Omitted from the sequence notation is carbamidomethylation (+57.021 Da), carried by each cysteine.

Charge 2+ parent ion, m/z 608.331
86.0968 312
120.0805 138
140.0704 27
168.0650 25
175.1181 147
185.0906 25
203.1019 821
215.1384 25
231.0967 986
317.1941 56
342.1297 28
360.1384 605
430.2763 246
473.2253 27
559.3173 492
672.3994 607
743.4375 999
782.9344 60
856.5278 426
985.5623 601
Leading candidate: TEELAIEIAAR (prob. 0.99)
PTMs: none
Formula: C52H90N14O19
Bond coverage: 8 of 10
Protein: Aldolase/synthase (PP_1791, Q88LY5)
Protein positions: 236-246
Order not fixed by the main ion series: T1-E2
Peak labels: immonium L/I 86.0968; y1 175.1181; a2 203.1019; b2 231.0967; y3 317.1941; b3-H2O 342.1297; b3 360.1384; y4 430.2763; b4 473.2253; y5 559.3173; y6 672.3994; y7 743.4375; y8 856.5278; y9 985.5623

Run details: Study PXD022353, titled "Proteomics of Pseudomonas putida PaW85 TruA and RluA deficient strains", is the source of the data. Source organism: Pseudomonas putida KT2440. Conditions of this sample: strain: PaW85 (KT2440 isogenic); material: whole cells; genotype: rluA deletion; medium: M9 glucose + casamino acids; time: mid-log phase. Proteolysis: trypsin. Acquisition was done on LTQ Orbitrap XL.